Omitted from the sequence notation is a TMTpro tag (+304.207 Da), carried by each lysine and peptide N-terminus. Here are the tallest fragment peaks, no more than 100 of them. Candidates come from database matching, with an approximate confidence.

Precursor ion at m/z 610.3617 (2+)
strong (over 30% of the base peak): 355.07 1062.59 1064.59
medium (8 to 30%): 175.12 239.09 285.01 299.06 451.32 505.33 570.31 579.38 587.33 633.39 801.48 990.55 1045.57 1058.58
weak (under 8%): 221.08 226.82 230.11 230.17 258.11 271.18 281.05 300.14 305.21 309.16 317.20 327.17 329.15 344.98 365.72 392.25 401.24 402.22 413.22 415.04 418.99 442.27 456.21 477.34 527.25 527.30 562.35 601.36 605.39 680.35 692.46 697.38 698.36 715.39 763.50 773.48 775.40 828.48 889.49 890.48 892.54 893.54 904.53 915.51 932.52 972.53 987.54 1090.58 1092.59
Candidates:
1) SIQPAMLR (secure)
Mods: only the fixed ones; Precursor mass error: +0.8 ppm; Explained intensity: 24%; Measured neutral mass: 1218.709 Da; Residues whose order the peaks leave open: P4-A5
Marked peaks:
y1 175.12
y2-NH3 271.18
internal-PAM 300.14
cleaved tag 305.21
b1 392.25
y3-NH3 402.22
internal-PAML 413.22
a2 477.34
b2 505.33
y5-NH3 570.31
y5 587.33
p-H2O 2+ 601.36
a3 605.39
b3 633.39
y6-NH3 698.36
y6 715.39
a5 773.48
b5 801.48
y7 828.48
a6 904.53
b6 932.52

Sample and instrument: The peptides result from digestion with trypsin. Measured on Orbitrap Fusion Lumos.